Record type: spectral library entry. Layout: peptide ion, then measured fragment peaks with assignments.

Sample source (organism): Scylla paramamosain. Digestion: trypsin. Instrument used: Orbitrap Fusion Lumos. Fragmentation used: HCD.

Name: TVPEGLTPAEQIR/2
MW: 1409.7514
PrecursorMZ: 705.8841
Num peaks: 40
101.071 20 immonium Q
102.055 18 immonium E
110.071 90
112.087 16 immonium R-NH3
115.087 14
120.081 63
127.087 19
129.102 60
130.086 16
136.076 88
141.102 15
143.118 22
155.081 22
158.092 19 y1-NH3
169.097 19
171.113 17
173.128 53 a2
175.119 100 y1
178.300 77
178.307 64
185.092 14
197.128 14
199.108 69
201.123 24 b2
213.087 14
227.103 52
250.118 16
270.181 14 a3
284.125 69 int. PEG
298.139 14 int. PAE
315.167 14
369.214 22 int. GLTP
416.261 18 y3
426.198 19 int. PAEQ
616.343 15 y5
713.394 90 y6
770.416 18
814.442 21 y7
984.546 49 y9
1113.593 20 y10
Reliability: 99%

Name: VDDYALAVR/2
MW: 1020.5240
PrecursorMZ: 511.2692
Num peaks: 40
110.071 12
120.081 17
127.087 7
129.102 11
136.076 40 immonium Y
143.118 13 int. AV-CO
158.092 9 y1-NH3
169.097 26
171.113 8 int. AV
175.119 59 y1
178.303 11
182.081 16
185.128 10 int. AL
187.107 32 a2
201.123 31
215.102 32 b2
229.118 13
231.061 5 int. DD
235.107 8 int. YA
251.102 22 int. DY-CO
256.165 10 int. ALA
257.161 17 y2-NH3
272.171 7
274.187 9 y2
279.097 12 int. DY
283.129 16
328.198 14 y3-NH3
330.129 30 b3
345.224 26 y3
350.134 19 int. DYA
394.124 17 int. DDY
441.281 7 y4-NH3
458.308 49 y4
463.218 7 int. DYAL
465.161 16 int. DDYA
529.345 87 y5
692.408 95 y6
807.434 98 y7
904.451 8 y8-H2O
922.461 100 y8
Reliability: 99%

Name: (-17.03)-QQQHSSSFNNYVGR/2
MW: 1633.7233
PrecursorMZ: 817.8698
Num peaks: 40
101.071 16 immonium Q
110.071 100 immonium H
112.087 5 immonium R-NH3
120.081 11 immonium F
129.066 11
136.076 14 immonium Y
158.093 9 y1-NH3
175.119 21 y1
179.093 5
212.103 6 a2
215.114 8 y2-NH3
220.120 10
221.103 31
222.088 5 b2-H2O
225.098 11 int. HS
229.093 9 int. NN
232.141 14 y2
240.098 24 b2
249.098 13
250.119 5 int. NY-CO
262.119 6 int. FN
278.114 4 int. NY
331.209 9 y3
368.157 6 b3
392.157 7 int. NNY
443.169 7
460.195 12
477.221 20 a4
494.272 8 y4
505.216 9 b4
591.289 5 y5-NH3
592.248 7 b5
608.315 7 y5
722.358 7 y6
869.427 7 y7
956.459 12 y8
1043.491 19 y9
1112.513 5 y10-H2O
1130.523 31 y10
1267.582 5 y11
Reliability: 99%

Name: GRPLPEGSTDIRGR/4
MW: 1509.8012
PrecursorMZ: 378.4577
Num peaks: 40
112.087 10 immonium R-NH3
115.087 20
116.071 7
138.066 5
158.093 6 y1-NH3
169.061 7
171.077 7
172.108 8
175.119 19 y1
183.149 15
197.103 79 b2-NH3
198.640 37
199.108 11 int. PE-CO
201.124 8
214.130 45 b2
215.114 7 y2-NH3
227.103 8 int. PE
232.141 25 y2
242.653 6 y4-NH3(2+)
247.166 17
251.167 86 y4(2+)
253.166 10
293.172 5 b3-H2O
294.156 5 b3-NH3
310.199 9
311.183 26 b3
328.210 5
329.194 5
345.225 17
354.189 7
371.216 25 y3-NH3
396.272 100 a4
424.267 78 b4
431.231 16 y8(2+)
441.294 10
459.304 5
484.299 27 y4-NH3
486.747 7 y9-H2O(2+)
599.327 19 y5-NH3
700.374 7 y6-NH3
Reliability: 99%

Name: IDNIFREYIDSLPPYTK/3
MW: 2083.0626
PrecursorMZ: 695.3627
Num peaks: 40
110.071 32
120.081 38 immonium F
126.055 15
129.102 49 y1-H2O
130.086 21 y1-NH3
136.076 96 immonium Y
147.113 25 y1
167.118 14 int. PP-CO
175.119 26
178.300 31
178.306 44
183.113 26
195.113 18 int. PP
200.140 22
201.123 39 a2
229.118 48 b2
230.077 21 int. DN
230.150 16 y2-H2O
233.129 44 int. PY-CO
248.161 56 y2
261.124 35 int. PY
287.151 17
343.161 42 b3
358.176 28 int. PPY
362.171 27 int. PYT
411.224 26 y3
416.193 14
459.223 15 int. PPYT
477.234 31
508.277 62 y4
587.319 24 y5-H2O
605.330 100 y5
759.415 14 b6
795.415 17
824.394 22
860.463 19
1023.527 26 a8
1051.520 46 b8
1166.548 27
1338.666 14
Reliability: 99%